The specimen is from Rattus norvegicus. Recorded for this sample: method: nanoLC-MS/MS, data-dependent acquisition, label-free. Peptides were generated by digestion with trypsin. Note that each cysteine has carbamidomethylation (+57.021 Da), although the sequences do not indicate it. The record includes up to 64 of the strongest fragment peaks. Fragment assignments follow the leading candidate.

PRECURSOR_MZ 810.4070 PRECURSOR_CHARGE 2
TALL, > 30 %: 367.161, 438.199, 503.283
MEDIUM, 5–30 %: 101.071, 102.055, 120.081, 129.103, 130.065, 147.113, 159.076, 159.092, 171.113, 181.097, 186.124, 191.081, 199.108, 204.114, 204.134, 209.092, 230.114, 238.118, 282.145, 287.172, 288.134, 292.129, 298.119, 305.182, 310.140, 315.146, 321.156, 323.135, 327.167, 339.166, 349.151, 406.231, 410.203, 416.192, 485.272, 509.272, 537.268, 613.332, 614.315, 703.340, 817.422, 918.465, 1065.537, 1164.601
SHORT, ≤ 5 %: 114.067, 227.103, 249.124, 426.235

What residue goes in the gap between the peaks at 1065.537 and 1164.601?
gap=99.064; residue=valine (V); residue mass=99.068

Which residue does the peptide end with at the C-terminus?
Lysine, i.e. K.

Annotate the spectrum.
* 503.283 = y5
* 367.161 = b4-H2O
* 438.199 = b5-H2O
* 305.182 = y3
* 230.114 = int. TGA
* 159.076 = int. TG
* 1065.537 = y9
* 614.315 = y6-NH3
* 204.134 = y2
* 129.103 = y1-H2O
* 120.081 = imm(F)
* 159.092 = imm(W)
* 199.108 = a2
* 315.146 = int. WQ
* 310.140 = b3-H2O
* 485.272 = y5-H2O
* 918.465 = y8
* 209.092 = b2-H2O
* 327.167 = int. QPT
* 817.422 = y7
* 537.268 = b6-H2O
* 406.231 = y4
* 1164.601 = y10
* 147.113 = y1
* 288.134 = int. TW
* 171.113 = int. AV
* 186.124 = y2-H2O
* 101.071 = imm(Q)
* 613.332 = y6-H2O
* 416.192 = int. TWQ
* 102.055 = a1
* 287.172 = y3-H2O
* 426.235 = int. PTGAV
* 249.124 = int. FT
* 227.103 = b2

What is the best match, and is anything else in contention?
* EPTGAVFTWQPTTGK (confidence 0.99)

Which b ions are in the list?
b2.

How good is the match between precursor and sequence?
Theoretical m/z = 810.4068, thus error = +0.2 ppm.

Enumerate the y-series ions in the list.
y1, y2, y3, y4, y5, y7, y8, y9 and y10.

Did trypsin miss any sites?
No.